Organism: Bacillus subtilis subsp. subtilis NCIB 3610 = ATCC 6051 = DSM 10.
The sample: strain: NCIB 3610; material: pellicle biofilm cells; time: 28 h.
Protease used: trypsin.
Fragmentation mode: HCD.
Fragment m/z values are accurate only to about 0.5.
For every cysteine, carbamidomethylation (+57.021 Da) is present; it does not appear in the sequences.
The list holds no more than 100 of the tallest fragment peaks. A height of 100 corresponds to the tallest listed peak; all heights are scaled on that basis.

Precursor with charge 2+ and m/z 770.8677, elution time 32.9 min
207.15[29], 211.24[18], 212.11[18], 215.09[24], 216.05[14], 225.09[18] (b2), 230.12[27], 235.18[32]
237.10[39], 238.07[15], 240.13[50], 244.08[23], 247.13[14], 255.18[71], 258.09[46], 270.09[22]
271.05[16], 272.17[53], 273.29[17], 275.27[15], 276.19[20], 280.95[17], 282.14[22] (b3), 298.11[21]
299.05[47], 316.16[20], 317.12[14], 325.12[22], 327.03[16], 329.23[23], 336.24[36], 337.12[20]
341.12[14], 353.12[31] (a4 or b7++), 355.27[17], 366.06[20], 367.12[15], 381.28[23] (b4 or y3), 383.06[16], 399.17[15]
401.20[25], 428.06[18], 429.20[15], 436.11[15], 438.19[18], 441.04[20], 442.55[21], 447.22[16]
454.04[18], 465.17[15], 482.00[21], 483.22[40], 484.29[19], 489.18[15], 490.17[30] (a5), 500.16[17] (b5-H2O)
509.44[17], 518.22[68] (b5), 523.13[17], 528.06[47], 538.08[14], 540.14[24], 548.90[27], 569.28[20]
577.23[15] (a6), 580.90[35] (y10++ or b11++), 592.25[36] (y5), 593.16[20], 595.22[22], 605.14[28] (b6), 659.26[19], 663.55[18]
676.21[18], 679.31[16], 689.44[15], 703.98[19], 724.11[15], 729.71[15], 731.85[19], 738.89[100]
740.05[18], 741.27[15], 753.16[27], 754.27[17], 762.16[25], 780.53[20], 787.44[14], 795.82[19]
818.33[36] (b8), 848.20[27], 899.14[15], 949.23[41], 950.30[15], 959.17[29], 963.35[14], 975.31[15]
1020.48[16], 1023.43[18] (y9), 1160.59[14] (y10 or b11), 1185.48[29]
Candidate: (pyro)-QIGVHSVNMPNSM(ox)K - near certain, 98%
Mods: cyclisation to pyroglutamate on the N-terminus and oxidation on M13 | Elemental formula: C64H105N19O21S2 | Theoretical neutral mass: 1539.7174 Da | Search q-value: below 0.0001 | Taxon: Bacillus subtilis | Precursor neutral mass: 1539.721 Da | Order taken from the database: Q1-I2, V4-H5, V7-N8, P10-K14